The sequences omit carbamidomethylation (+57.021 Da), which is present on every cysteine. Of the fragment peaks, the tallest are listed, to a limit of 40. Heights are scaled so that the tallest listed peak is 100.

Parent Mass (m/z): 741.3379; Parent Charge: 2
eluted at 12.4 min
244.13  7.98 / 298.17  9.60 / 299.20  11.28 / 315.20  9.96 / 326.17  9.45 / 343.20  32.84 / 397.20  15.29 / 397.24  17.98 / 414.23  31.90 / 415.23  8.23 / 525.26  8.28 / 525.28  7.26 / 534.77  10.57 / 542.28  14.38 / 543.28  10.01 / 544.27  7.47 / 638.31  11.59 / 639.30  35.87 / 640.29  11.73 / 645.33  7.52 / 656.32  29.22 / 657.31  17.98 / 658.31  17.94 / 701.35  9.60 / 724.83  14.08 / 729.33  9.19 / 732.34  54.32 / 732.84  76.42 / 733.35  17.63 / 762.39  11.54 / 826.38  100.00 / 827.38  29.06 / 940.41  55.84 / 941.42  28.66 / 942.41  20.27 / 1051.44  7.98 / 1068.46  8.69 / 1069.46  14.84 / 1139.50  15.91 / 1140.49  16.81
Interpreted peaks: y4 at 544.27, y5 at 658.31, y6 at 729.33, y7 at 826.38, y8 at 940.41, y9 at 1068.46, y9^2 at 534.77, y10 at 1139.50, b2 at 244.13, b3 at 343.20, b4 at 414.23, b5 at 542.28, b6 at 656.32, y9-NH3 at 1051.44, b3-NH3 at 326.17, b5-NH3 at 525.26, b6-H2O at 638.31, b6-NH3 at 639.30, a3 at 315.20, y3 or b4-NH3 at 397.20, precursor-H2O^2 at 732.34, b4 iso1 at 415.23, y7 iso1 at 827.38, y8 iso1 at 941.42
Candidate sequences:
1. QDVAQNPANM[Oxidation]SKY 99%
Modifications: oxidation on M10
Molecular formula: C61H96N18O23S
Calculated monoisotopic mass: 1480.6616 Da
Matched intensity: 67%
Order taken from the database: Q1-D2, M10-Y13

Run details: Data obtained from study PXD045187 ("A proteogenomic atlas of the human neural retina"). The material is from Homo sapiens. Proteogenomic atlas of the healthy human neural retina, combining long-read RNA sequencing, whole-genome sequencing and shotgun proteomics to find novel transcript and protein isoforms. Neural retina from three donors without visual impairment was digested with several proteases to maximise coverage and searched against a custom database of predicted novel open reading frames. Conditions of this sample: material: neural retina; clinical group: healthy (no visual impairment). Protease: chymotrypsin. MS/MS acquired on timsTOF Pro 2. The fragment scans are low resolution (about ±0.5 m/z).